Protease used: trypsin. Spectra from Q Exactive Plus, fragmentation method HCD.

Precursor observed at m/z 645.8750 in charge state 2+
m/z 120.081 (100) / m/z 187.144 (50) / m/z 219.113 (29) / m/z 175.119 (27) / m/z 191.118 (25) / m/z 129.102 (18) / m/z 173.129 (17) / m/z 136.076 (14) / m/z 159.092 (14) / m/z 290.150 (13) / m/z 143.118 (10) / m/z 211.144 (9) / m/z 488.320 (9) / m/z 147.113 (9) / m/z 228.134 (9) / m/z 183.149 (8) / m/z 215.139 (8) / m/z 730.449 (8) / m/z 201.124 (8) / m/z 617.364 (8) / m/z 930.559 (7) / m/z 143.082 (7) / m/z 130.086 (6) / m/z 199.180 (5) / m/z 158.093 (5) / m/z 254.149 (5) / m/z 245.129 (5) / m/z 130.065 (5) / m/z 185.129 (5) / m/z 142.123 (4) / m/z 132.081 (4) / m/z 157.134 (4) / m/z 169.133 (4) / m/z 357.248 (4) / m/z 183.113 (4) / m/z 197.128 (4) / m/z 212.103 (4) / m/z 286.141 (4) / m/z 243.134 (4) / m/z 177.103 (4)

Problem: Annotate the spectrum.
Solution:
120.081 → imm. F
187.144 → TL-CO internal
219.113 → b2
175.119 → y1
191.118 → a2
173.129 → SI-CO internal
290.150 → b3
488.320 → y4
215.139 → TL internal
730.449 → y6
201.124 → SI internal
617.364 → y5
930.559 → y8
143.082 → AA internal
158.093 → y1-NH3
183.113 → SI-H2O internal
197.128 → TL-H2O internal
243.134 → LE internal

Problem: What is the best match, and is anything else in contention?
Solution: FAAASILETLVR
P(correct): 99%

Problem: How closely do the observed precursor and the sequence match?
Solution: m/z calculated: 645.8744. Resulting error: +0.9 ppm.

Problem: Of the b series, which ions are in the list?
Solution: b2 and b3.

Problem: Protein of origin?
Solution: Acetyl-coenzyme A synthetase (ACCUM_2200, A0A5S4ERJ8, Candidatus Accumulibacter), residues 297 to 308.